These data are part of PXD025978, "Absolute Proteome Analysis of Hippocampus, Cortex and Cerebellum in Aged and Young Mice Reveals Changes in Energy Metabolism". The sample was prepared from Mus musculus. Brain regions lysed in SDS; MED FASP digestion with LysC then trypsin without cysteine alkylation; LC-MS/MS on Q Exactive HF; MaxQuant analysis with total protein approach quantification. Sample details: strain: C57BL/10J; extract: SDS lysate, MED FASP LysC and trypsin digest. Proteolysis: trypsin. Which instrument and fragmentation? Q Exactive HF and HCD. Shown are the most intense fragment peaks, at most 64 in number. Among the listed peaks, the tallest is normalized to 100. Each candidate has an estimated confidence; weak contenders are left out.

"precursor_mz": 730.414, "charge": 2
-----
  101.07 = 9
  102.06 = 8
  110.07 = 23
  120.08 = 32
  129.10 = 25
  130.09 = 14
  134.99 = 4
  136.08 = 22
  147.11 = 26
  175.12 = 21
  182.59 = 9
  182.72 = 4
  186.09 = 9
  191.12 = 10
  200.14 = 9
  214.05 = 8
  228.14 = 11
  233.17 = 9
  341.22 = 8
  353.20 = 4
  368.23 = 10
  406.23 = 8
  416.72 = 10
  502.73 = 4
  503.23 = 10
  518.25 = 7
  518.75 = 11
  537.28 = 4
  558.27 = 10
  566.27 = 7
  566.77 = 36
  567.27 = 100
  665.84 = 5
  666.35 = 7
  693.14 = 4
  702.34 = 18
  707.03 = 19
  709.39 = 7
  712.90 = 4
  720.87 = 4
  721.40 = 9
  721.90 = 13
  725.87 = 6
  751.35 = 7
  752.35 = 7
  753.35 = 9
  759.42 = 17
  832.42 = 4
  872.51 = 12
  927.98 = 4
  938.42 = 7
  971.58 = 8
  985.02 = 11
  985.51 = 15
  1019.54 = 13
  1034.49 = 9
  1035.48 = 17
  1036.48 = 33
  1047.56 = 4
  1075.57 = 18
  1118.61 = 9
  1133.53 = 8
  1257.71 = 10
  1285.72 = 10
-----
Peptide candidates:
1) GQFRVIGPGYPIR [high, 99%]
PTMs: none
Theoretical neutral mass: 1458.8096 Da
Matched intensity: 25%
Backbone bonds with an ion: 6 of 12
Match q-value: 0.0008
Observed mass: 1458.813 Da
Cleavage: one end was not made by the enzyme
Peaks accounted for: [(101.07, "imm Q"), (120.08, "imm F"), (136.08, "imm Y"), (175.12, "y1"), (186.09, "b2"), (368.23, "y3-NH3"), (721.40, "precursor-H2O^2"), (721.90, "precursor-NH3^2"), (759.42, "y7"), (872.51, "y8"), (971.58, "y9"), (1075.57, "b10"), (1257.71, "y11-NH3"), (1285.72, "b12")]